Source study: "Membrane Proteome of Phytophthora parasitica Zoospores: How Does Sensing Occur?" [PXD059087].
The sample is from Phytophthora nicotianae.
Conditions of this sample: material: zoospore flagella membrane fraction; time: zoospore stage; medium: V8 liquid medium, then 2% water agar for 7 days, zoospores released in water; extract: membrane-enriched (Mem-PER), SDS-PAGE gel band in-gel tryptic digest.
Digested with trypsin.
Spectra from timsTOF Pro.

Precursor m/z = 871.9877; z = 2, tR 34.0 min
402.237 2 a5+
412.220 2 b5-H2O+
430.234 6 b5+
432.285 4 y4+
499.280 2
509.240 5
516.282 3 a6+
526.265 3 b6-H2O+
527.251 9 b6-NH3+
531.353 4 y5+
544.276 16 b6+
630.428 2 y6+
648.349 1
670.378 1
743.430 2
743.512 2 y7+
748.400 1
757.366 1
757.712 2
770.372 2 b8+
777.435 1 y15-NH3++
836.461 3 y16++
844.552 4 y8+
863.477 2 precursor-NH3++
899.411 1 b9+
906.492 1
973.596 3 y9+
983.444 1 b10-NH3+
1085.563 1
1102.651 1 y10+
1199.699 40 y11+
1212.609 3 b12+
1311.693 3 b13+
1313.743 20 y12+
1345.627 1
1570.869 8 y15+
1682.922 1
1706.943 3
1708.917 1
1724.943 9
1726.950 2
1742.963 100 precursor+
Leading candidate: ATSGLNPEETLVVVVSK
ID confidence: firm, 99%
Lower-ranked matches: none
Modifications: none
Formula: C76H131N19O27
Calculated mass: 1741.9462 Da
Share of listed intensity explained: 87%